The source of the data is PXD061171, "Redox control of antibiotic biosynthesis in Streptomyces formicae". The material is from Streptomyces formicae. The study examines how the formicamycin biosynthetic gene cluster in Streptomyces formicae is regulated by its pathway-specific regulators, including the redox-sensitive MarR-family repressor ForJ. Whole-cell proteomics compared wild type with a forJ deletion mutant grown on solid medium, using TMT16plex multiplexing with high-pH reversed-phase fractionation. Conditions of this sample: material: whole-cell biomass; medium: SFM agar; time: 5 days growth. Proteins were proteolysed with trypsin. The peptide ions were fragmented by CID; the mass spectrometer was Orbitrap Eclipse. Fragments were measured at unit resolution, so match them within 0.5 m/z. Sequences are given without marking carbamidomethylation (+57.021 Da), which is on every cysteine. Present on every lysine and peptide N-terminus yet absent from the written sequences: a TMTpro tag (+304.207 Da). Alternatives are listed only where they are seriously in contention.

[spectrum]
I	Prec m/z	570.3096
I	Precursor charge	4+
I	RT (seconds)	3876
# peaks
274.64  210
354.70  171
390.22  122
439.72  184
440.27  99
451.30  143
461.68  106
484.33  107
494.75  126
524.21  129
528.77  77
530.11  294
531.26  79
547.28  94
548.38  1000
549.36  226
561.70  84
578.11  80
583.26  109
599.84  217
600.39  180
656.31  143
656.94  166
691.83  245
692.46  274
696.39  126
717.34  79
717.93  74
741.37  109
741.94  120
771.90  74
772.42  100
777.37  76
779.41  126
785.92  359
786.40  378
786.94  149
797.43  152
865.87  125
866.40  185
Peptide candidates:
1) YDITVALHTDHCPK (confidence 99%)
Formula: C89[13C]14H162N22[15N]4O29S
Calculated monoisotopic mass: 2277.2073 Da
Intensity explained: 55%
Bond coverage: 10 of 13
Peaks accounted for:
451.30 → y(1)
548.38 → y(2)
274.64 → y(2)++
599.84 → y(7)++
656.31 → y(8)++
691.83 → y(9)++
461.68 → y(9)+++
741.37 → y(10)++
494.75 → y(10)+++
583.26 → b(2)
696.39 → b(3)
797.43 → b(4)
717.34 → b(10)++
786.40 → b(11)++
866.40 → b(12)++
779.41 → b(4)-H2O
440.27 → a(1)
549.36 → y(2) isotope